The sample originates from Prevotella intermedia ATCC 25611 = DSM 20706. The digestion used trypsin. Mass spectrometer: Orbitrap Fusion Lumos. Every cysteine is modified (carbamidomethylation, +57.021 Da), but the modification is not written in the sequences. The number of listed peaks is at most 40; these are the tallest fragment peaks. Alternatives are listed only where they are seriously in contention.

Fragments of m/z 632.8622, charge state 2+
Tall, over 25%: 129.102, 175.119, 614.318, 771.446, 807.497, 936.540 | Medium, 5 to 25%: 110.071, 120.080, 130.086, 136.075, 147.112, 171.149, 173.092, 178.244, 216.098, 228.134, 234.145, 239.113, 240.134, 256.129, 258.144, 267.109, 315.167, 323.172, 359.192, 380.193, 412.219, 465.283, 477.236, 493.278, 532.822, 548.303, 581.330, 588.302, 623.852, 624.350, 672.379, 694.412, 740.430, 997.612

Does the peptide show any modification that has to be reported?
No modifications to list.

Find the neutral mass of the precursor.
The m/z less the proton mass (1.00728), all multiplied by 2, is 1263.710 Da.

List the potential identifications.
#1 AEKELLFSLSK	99%

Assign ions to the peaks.
y1 147.112 | y2 234.145 | y5 581.330 | y6 694.412 | y7 807.497 | y8 936.540 | y9^2 532.822 | y1-18 129.102 | y1-17 130.086 | a2 173.092 | precursor-18^2 623.852 | precursor-17^2 624.350 | F immonium 120.080

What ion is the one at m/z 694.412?
m/z 694.412 represents y6, namely the last 6 residues (LFSLSK), charge 1+.

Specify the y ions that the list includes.
y1, y2, y5, y6, y7, y8 and y9.